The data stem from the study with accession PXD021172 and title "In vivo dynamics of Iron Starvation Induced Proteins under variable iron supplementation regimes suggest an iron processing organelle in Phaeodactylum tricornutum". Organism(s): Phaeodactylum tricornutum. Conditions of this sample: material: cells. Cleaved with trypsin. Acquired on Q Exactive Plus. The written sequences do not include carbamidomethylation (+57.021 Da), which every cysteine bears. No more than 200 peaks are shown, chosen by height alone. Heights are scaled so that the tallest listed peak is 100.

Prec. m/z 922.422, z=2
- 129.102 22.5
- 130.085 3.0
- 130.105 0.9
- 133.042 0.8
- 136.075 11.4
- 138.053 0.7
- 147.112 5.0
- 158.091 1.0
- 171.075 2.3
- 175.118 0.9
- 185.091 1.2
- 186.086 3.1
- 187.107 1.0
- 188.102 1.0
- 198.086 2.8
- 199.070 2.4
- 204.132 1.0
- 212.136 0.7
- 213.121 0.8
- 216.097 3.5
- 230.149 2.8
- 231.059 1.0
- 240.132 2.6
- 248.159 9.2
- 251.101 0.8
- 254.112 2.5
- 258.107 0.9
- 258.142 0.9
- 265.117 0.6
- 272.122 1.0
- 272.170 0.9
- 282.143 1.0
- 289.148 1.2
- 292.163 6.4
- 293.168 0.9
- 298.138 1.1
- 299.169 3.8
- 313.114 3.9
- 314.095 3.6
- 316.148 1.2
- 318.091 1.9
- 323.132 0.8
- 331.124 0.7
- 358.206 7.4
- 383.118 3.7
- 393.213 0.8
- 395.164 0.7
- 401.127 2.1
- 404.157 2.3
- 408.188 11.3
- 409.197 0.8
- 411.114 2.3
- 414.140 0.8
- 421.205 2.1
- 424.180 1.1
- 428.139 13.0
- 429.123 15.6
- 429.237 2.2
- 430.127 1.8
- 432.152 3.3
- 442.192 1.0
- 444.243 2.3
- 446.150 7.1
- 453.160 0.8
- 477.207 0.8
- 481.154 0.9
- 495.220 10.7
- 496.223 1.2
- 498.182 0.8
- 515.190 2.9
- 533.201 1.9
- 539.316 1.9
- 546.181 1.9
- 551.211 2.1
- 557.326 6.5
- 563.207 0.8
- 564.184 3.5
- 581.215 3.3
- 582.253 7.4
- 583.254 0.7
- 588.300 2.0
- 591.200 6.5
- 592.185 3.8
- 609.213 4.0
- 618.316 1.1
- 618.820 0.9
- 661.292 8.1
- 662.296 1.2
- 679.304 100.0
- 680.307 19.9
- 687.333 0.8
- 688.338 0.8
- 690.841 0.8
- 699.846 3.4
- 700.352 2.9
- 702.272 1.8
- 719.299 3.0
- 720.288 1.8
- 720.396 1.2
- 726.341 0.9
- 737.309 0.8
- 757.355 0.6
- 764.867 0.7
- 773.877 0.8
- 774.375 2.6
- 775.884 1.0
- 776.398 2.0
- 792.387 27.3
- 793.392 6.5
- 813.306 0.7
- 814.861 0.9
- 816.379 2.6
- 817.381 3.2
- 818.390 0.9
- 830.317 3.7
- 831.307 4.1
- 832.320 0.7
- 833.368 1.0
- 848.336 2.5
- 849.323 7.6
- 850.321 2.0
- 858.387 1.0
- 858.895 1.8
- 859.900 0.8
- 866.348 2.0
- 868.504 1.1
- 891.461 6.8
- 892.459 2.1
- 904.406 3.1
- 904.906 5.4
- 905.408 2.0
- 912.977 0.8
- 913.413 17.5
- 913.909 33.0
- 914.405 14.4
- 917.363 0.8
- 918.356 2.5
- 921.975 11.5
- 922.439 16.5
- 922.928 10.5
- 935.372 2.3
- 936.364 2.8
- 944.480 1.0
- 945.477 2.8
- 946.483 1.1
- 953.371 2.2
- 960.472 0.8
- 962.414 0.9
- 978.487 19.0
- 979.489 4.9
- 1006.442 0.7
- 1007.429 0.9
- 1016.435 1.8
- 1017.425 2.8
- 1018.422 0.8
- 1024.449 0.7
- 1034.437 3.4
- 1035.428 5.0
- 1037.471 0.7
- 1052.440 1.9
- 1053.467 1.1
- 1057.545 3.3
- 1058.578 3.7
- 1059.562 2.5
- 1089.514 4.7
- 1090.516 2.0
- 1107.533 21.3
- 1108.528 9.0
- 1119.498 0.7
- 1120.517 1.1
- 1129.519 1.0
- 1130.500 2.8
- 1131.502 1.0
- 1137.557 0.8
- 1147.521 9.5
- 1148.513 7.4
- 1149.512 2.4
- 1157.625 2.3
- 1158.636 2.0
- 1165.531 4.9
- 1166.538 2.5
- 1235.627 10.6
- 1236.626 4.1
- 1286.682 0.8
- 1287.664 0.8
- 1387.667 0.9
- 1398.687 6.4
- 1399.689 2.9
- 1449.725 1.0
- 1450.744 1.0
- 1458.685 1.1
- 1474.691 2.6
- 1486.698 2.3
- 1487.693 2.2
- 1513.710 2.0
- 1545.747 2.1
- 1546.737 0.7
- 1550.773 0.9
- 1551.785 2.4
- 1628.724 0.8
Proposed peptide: QSDDYKESVLPSSCTK
Confidence in the match: very high
Modifications: only the fixed ones
Calculated mass: 1842.8306 Da
Matched intensity: 73%
Bonds covered: 15 of 15
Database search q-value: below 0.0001
Neutral mass: 1842.829 Da
Stretches of unproven order: none
Assignments: y1 147.112, y2 248.159, y3 408.188, y4 495.220, y5 582.253, y6 679.304, y7 792.387, y8 891.461, y9 978.487, y10 1107.533, y11 1235.627, y11 2+ 618.316, y12 1398.687, y12 2+ 699.846, y13 1513.710, y13 2+ 757.355, y14 1628.724, y15 2+ 858.387, b2 216.097, b3 331.124, b4 446.150, b5 609.213, b6 737.309, b7 866.348, b8 953.371, b9 1052.440, b10 1165.531, y1-H2O 129.102, y1-NH3 130.085, y2-H2O 230.149, y4-H2O 477.207, y6-H2O 661.292, y7-H2O 774.375, y9-H2O 960.472, y10-H2O 1089.514, y12-H2O 2+ 690.841, b2-H2O 198.086, b2-NH3 199.070, b3-H2O 313.114, b3-NH3 314.095, b4-H2O 428.139, b4-NH3 429.123, b5-H2O 591.200, b5-NH3 592.185, b6-H2O 719.299, b6-NH3 720.288, b7-H2O 848.336, b7-NH3 849.323, b8-H2O 935.372, b9-H2O 1034.437, b9-NH3 1035.428, b10-H2O 1147.521, a2 188.102, a5 581.215, a9 1024.449, precursor-H2O 2+ 913.413, precursor-NH3 2+ 913.909, internal PS 185.091, internal SV 187.107, internal DD 231.059, internal KE-H2O 240.132, internal PSS-H2O 254.112, internal KE 258.142, internal PSS 272.122, internal YK 292.163, internal ESV-H2O 298.138, internal ESV 316.148, internal SDD 318.091, internal YKE 421.205, internal PSSC 432.152, internal KESV 444.243, internal SDDY 481.154, internal PSSCT 533.201, imm C(cam) 133.042, imm Y 136.075, y1-H2O iso1 130.105, internal YK iso1 293.168, b4-NH3 iso1 430.127, y4 iso1 496.223, y5 iso1 583.254, y11 2+ iso1 618.820, y6-H2O iso1 662.296, y6 iso1 680.307, y12 2+ iso1 700.352, y7 iso1 793.392, b7-NH3 iso1 850.321, y15 2+ iso1 858.895, y8 iso1 892.459, precursor-NH3 2+ iso1 914.405, y9 iso1 979.489, y10-H2O iso1 1090.516, y10 iso1 1108.528, b10 iso1 1166.538, y11 iso1 1236.626, y12 iso1 1399.689